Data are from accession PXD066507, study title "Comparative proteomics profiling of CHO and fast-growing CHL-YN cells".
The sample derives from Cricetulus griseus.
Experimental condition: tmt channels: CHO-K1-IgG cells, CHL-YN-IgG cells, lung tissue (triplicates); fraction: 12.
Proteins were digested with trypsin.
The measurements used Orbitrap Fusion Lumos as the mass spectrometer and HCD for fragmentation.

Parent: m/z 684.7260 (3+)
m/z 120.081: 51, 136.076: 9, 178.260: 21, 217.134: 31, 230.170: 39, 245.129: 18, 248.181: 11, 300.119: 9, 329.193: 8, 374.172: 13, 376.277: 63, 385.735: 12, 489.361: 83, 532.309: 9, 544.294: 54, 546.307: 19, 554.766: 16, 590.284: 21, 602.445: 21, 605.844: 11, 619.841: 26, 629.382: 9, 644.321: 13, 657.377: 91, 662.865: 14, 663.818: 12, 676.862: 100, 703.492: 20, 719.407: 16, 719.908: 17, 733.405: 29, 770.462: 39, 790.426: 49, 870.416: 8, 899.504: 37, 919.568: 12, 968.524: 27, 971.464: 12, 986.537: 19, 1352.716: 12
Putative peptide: [+229.1629]-DAQLLESFSETLLK[+229.1629], near certain, 99%
Theoretical neutral mass: 2051.1556 Da
Cleavages seen: 10 of 13
Observed mass: 2051.156 Da
Residues the ladder does not order: D1-Q3, S9-E10
Fragment annotation:
m/z 120.081: 51 = Imm-F, 136.076: 9 = unassigned, 178.260: 21 = unassigned, 217.134: 31 = unassigned, 230.170: 39 = intact tag, 245.129: 18 = unassigned, 248.181: 11 = unassigned, 300.119: 9 = unassigned, 329.193: 8 = unassigned, 374.172: 13 = unassigned, 376.277: 63 = y1+, 385.735: 12 = unassigned, 489.361: 83 = y2+, 532.309: 9 = unassigned, 544.294: 54 = b3+, 546.307: 19 = unassigned, 554.766: 16 = unassigned, 590.284: 21 = unassigned, 602.445: 21 = y3+, 605.844: 11 = unassigned, 619.841: 26 = unassigned, 629.382: 9 = a4+, 644.321: 13 = unassigned, 657.377: 91 = b4+, 662.865: 14 = unassigned, 663.818: 12 = unassigned, 676.862: 100 = unassigned, 703.492: 20 = y4+, 719.407: 16 = unassigned, 719.908: 17 = unassigned, 733.405: 29 = unassigned, 770.462: 39 = b5+, 790.426: 49 = unassigned, 870.416: 8 = unassigned, 899.504: 37 = b6+, 919.568: 12 = y6+, 968.524: 27 = b7-H2O+, 971.464: 12 = unassigned, 986.537: 19 = b7+, 1352.716: 12 = unassigned